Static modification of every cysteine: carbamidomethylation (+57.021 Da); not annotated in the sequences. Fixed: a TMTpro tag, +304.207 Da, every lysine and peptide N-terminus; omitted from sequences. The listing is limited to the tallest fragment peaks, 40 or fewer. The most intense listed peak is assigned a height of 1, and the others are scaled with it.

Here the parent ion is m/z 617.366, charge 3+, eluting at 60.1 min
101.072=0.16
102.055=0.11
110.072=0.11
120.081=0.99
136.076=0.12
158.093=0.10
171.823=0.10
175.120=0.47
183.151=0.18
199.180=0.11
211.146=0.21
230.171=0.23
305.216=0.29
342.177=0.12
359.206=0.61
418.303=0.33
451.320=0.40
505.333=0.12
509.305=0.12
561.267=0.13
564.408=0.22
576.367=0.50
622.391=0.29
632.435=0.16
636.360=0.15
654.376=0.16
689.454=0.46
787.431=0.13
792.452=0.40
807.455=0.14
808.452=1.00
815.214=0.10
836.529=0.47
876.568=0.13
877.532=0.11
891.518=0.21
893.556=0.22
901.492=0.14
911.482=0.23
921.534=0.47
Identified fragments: imm F at 120.081 | y_1-NH3+ at 158.093 | y_1+ at 175.120 | cleaved tag at 305.216 | y_3-NH3+ at 342.177 | y_3+ at 359.206 | b_1+ at 418.303 | b_2+ at 505.333 | y_5+ at 561.267 | b_3+ at 576.367 | b_4+ at 689.454 | y_7+ at 787.431 | b_5+ at 836.529 | y_8+ at 901.492
Matches:
#1 LSALFINLISDPSR: 99%
Elemental formula: C78[13C]7H141N19[15N]2O24; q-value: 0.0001; From protein: Serine/threonine-protein phosphatase 4 regulatory subunit 1 (Ppp4r1, Q8K2V1); Taxon: Mus musculus

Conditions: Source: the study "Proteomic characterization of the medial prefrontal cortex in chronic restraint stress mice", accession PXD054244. Sample organism: Mus musculus. Recorded for this sample: material: medial prefrontal cortex. Digestion of the proteins employed trypsin. Instrument for these spectra: Orbitrap Fusion Lumos.